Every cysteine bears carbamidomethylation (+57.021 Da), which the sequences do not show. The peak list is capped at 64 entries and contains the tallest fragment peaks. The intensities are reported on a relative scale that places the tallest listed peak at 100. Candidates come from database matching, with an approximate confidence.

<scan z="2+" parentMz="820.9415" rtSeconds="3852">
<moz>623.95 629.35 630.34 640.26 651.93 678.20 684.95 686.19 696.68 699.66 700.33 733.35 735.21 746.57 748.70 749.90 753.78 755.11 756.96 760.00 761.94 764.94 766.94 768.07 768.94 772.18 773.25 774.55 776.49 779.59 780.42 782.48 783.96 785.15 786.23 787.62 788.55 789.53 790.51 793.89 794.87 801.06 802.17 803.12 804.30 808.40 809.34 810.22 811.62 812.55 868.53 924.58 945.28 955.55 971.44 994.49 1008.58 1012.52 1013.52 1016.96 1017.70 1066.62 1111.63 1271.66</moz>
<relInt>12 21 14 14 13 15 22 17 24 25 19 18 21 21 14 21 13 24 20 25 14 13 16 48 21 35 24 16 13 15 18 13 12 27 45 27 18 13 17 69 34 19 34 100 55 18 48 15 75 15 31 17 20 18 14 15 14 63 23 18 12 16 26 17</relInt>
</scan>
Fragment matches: 868.53 y8; 955.55 y9; 1012.52 y10; 1111.63 y11; 1271.66 y12; 756.96 y15^2; 629.35 b7; 700.33 y6 or y14^2; 811.62 precursor-18^2; 1013.52 y10 iso1
Putative IDs:
1. GAIGACVGSPADLALIR (75%)

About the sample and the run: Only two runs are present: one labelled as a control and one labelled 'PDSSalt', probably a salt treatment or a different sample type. Digestion protease: trypsin. Fragmentation | CID. Fragment masses are of low resolution, good to about 0.5 m/z.